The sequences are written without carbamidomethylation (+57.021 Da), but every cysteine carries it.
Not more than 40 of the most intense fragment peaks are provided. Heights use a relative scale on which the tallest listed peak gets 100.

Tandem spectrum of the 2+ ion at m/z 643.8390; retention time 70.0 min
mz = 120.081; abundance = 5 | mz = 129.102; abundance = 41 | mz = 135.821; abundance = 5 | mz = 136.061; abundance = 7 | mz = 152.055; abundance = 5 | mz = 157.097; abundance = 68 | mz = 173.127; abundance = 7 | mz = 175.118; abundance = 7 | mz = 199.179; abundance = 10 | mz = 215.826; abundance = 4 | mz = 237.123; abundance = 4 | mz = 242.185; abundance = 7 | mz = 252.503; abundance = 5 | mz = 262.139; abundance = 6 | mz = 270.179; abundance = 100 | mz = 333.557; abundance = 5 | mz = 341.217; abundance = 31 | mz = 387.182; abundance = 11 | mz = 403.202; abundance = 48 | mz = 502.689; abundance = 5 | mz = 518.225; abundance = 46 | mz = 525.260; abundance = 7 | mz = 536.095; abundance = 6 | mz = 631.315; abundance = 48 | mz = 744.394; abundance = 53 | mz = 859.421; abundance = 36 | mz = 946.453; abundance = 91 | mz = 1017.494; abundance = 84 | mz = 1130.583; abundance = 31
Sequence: [Carbamyl]-LLASDLLDNNR (0.90)
PTMs: carbamylation on the N-terminus | Elemental formula: C53H91N17O20 | Mass error: +0.6 ppm | Matched intensity: 91% | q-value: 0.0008 | Measured neutral mass: 1285.663 Da | Order not fixed by the main ion series: none
Peak labels: 270.179 b2, 946.453 y8, 1017.494 y9, 157.097 b1, 744.394 y6, 403.202 y3, 631.315 y5, 518.225 y4, 129.102 a1, 859.421 y7, 341.217 b3, 1130.583 y10, 387.182 internal LASD, 525.260 b5-H2O, 242.185 a2, 175.118 y1

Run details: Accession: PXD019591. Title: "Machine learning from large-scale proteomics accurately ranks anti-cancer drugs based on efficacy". The sample comes from Homo sapiens. Recorded for this sample: material: cancer cell line. The enzyme used for digestion was trypsin. Data acquired on Q Exactive Plus.